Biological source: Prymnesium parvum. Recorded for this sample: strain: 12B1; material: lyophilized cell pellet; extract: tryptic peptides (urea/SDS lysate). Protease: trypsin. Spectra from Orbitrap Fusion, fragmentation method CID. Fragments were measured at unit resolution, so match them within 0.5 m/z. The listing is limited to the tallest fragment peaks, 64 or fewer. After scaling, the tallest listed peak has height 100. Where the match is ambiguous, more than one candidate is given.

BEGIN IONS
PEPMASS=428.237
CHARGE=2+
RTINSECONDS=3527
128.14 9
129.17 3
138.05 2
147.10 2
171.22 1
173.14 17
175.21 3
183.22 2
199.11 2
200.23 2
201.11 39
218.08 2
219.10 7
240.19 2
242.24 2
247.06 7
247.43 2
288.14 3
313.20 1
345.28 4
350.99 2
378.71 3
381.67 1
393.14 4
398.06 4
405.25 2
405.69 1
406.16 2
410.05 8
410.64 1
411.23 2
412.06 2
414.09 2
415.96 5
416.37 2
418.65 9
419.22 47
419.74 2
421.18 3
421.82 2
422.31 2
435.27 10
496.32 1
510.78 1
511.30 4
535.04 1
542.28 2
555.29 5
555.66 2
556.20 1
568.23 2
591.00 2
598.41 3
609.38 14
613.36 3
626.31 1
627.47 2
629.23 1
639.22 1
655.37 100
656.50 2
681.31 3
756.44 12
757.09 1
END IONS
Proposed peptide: VTGYFIR, 99%
PTMs: none
Elemental formula: C41H62N10O10
Calculated mass: 854.4650 Da
Share of listed intensity explained: 62%
Cleavages seen: 6 of 6
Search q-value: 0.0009
Species: Prymnesium parvum
Observed mass: 854.459 Da
Stretches of unproven order: none
Fragment ions: [(655.37, "y5"), (419.22, "parent-H2O++"), (201.11, "b2"), (173.14, "a2"), (756.44, "y6"), (435.27, "y3"), (175.21, "y1"), (681.31, "b6"), (598.41, "y4"), (421.18, "b4"), (288.14, "y2"), (378.71, "y6++"), (656.50, "y5 isotope")]